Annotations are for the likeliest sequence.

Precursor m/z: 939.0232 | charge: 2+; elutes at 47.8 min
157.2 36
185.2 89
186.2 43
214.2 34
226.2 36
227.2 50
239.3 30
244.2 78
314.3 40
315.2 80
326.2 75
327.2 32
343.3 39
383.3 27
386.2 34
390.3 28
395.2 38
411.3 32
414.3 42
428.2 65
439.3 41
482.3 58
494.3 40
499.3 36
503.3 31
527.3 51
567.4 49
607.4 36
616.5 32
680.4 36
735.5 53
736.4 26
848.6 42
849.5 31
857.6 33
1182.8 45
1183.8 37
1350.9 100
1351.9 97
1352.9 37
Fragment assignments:
m/z 390.3: y3 +NEK
m/z 503.3: y4 +I
m/z 616.5: y5 +I
m/z 857.6: y7 +LQ
m/z 1182.8: y10 +PEV
m/z 1350.9: y12 +PA
m/z 185.2: b2 +LA
m/z 314.3: b3 +E
m/z 428.2: b4 +N
m/z 527.3: b5 +V
m/z 411.3: b4-NH3
m/z 607.4: b6-NH3
m/z 157.2: a2
m/z 499.3: a5
m/z 1183.8: y10 M+1
m/z 1351.9: y12 M+1
Candidate: LAENVPAPEVLQIINEK (prob. 99%)
Mods: none | Share of listed intensity explained: 43% | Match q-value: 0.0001 | Protein match: protein disulfide-isomerase (412526, A0A7M7R900) | Taxon: Apis mellifera | Measured neutral mass: 1876.032 Da | Order taken from the database: L1-A2, P6-A7, P8-V10, L11-Q12, N15-K17

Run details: Sample origin: Apis mellifera. Recorded for this sample: material: hemocytes; extract: cell-surface tryptic shaving peptides. Digestion enzyme: trypsin. Data were collected with HCD fragmentation on Orbitrap Exploris 240. The fragment scans are low resolution (about ±0.5 m/z).